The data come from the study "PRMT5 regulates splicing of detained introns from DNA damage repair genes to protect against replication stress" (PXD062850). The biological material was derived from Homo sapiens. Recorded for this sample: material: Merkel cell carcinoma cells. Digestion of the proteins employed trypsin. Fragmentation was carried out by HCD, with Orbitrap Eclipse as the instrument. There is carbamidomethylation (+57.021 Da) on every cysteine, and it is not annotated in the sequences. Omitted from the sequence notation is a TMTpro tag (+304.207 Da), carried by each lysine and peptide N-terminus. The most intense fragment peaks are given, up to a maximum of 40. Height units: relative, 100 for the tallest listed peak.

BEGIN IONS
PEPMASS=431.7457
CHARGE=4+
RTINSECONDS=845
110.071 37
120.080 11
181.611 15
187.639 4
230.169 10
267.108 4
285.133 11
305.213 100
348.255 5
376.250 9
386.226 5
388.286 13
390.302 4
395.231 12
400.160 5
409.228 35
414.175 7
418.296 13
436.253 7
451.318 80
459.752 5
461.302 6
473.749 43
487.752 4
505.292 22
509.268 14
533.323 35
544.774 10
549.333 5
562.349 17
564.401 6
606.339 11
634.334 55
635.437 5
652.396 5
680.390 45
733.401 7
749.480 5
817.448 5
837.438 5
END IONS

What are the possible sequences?
LDFHEAQQK 0.99

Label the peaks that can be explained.
m/z 110.07: Imm-H
m/z 120.08: Imm-F
m/z 267.11: int HE
m/z 285.13: int FH
m/z 305.21: intact tag
m/z 390.30: a1
m/z 400.16: int DFH
m/z 409.23: b4(2+)
m/z 414.18: int FHE
m/z 418.30: b1
m/z 451.32: y1
m/z 473.75: b5(2+)
m/z 509.27: b6(2+)
m/z 533.32: b2
m/z 562.35: y2-NH3
m/z 652.40: a3
m/z 680.39: b3
m/z 817.45: b4